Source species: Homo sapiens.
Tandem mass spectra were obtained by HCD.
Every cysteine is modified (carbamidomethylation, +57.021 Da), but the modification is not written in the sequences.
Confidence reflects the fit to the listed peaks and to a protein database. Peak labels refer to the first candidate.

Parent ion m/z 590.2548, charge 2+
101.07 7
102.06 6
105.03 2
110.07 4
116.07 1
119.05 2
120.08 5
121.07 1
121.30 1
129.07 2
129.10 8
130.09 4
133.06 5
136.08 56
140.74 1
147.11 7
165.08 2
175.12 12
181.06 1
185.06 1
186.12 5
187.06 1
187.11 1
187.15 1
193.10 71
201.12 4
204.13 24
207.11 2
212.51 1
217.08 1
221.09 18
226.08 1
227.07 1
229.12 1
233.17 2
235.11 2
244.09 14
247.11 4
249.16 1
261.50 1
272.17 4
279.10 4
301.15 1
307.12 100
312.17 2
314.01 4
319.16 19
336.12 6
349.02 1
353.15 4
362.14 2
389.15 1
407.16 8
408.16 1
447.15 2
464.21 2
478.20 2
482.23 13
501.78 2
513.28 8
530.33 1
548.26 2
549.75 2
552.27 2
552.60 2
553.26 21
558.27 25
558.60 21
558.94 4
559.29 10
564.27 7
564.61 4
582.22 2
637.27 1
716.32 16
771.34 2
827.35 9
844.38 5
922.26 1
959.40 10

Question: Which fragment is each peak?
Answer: 101.07 immonium Q | 129.10 y1-H2O+ | 130.09 y1-NH3+ | 136.08 immonium Y | 147.11 y1+ | 186.12 y2-H2O+ | 187.11 y2-NH3+ | 193.10 a2+ | 204.13 y2+ | 207.11 int. YA-CO | 221.09 b2+ | 235.11 int. YA | 244.09 int. DQ | 279.10 int. YD | 301.15 y3-H2O+ | 319.16 y3+ | 336.12 b3+ | 407.16 int. YDQ | 447.15 b4-NH3+ | 464.21 y4-H2O+ | 478.20 int. DQYA | 482.23 y4+ | 553.26 y5+ | 716.32 y6+ | 827.35 y7-NH3+ | 844.38 y7+ | 959.40 y8+

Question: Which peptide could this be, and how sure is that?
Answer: GYDQYAYDGK
Estimated confidence: near certain, 99%

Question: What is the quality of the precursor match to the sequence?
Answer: The m/z calculates to 590.2513, so the error is +6.0 ppm.

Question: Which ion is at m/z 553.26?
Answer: The signal at m/z 553.26 corresponds to y5+, namely the last 5 residues (AYDGK), charge 1+.

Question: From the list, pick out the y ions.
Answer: y1, y2, y3, y4, y5, y6, y7 and y8.